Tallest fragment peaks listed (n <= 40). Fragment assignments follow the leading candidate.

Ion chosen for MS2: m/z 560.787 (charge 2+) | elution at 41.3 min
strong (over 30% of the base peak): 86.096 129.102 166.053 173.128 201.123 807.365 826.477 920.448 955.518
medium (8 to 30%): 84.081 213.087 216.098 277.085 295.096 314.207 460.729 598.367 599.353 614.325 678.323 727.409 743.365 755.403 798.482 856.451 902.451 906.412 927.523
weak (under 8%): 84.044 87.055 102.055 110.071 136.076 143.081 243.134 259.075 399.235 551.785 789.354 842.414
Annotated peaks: y1 +M[+15.9949] = 166.053 | y2 +E = 295.096 | y5 +RQV = 678.323 | y6 +E = 807.365 | y7 +L = 920.448 | y7++ = 460.729 | b2 +SL = 201.123 | b3 +L = 314.207 | b5 +ER = 599.353 | b6 +Q = 727.409 | b7 +V = 826.477 | b8 +E = 955.518 | y2-H2O = 277.085 | y5-CH4SO = 614.325 | y6-CH4SO = 743.365 | y6-H2O = 789.354 | y7-CH4SO = 856.451 | a2 = 173.128 | a7 = 798.482 | a8 = 927.523 | p-H2O++ = 551.785 | int LE = 243.134 | int LER = 399.235 | Imm-E-H2O = 84.044 | Imm-L/I = 86.096 | Imm-E = 102.055
Interpretation: SLLERQVEM[+15.9949], probability 99%
Modified residues: oxidation on M9; Monoisotopic mass: 1119.5594 Da; Share of listed intensity explained: 80%; Bond coverage: 7 of 8; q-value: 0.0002; Taxon: Homo sapiens; Order not shown by the fragments: S1-L2

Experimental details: The sample material stems from Homo sapiens. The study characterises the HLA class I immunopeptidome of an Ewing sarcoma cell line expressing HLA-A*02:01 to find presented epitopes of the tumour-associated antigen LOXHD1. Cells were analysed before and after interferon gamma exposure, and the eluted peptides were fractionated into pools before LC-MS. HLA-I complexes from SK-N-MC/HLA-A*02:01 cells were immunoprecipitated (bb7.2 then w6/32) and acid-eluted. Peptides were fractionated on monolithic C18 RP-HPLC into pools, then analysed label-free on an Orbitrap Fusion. Sample conditions: run type: fraction series; strain: SK-N-MC expressing HLA-A*02:01; material: cells; health: Ewing sarcoma; treatment: interferon gamma; dose: 100 IU/mL; time: 24 h; extract: HLA class I peptides (bb7.2 immunoprecipitation); fraction: 9. The peptides were not produced by a protease digestion step. The instrument was Orbitrap Fusion, and the fragmentation method was HCD.